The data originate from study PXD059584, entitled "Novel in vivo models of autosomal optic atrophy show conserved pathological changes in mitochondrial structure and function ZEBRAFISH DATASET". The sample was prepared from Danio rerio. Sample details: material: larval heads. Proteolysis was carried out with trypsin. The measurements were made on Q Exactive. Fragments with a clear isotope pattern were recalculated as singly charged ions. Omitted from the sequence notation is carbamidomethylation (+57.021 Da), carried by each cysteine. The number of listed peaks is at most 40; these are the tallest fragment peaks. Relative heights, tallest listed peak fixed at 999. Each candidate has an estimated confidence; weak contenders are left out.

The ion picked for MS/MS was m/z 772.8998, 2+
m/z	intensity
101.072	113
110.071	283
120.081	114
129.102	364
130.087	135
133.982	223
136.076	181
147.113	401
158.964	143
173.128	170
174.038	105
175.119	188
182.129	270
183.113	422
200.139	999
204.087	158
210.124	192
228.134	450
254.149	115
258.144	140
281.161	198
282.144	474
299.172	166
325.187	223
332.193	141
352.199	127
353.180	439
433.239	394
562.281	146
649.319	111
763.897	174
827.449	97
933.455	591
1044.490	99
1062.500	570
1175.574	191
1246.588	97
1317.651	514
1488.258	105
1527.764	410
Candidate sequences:
  QVAALEGNLSETGQK (0.99)
Molecular formula: C64H109N19O25
Theoretical neutral mass: 1543.7842 Da
Precursor mass error: +0.5 ppm
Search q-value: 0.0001
Protein: Si:ch211-243g18.2 (si:ch211-243g18.2, F6P9S6)
Protein positions: 308-322
Residues the ladder does not order: Q1-V2, G7-L9, G13-Q14
Assignments: {"101.072": "a1", "129.102": "y1-H2O", "130.087": "y1-NH3", "147.113": "y1", "200.139": "a2", "210.124": "b2-H2O", "228.134": "b2", "258.144": "y2-NH3", "281.161": "b3-H2O", "282.144": "b3-NH3", "299.172": "b3", "332.193": "y3", "352.199": "b4-H2O", "353.180": "b4-NH3", "433.239": "y4", "562.281": "y5", "649.319": "y6", "763.897": "precursor-H2O^2", "933.455": "y9", "1044.490": "y10-H2O", "1062.500": "y10", "1175.574": "y11", "1317.651": "y13"}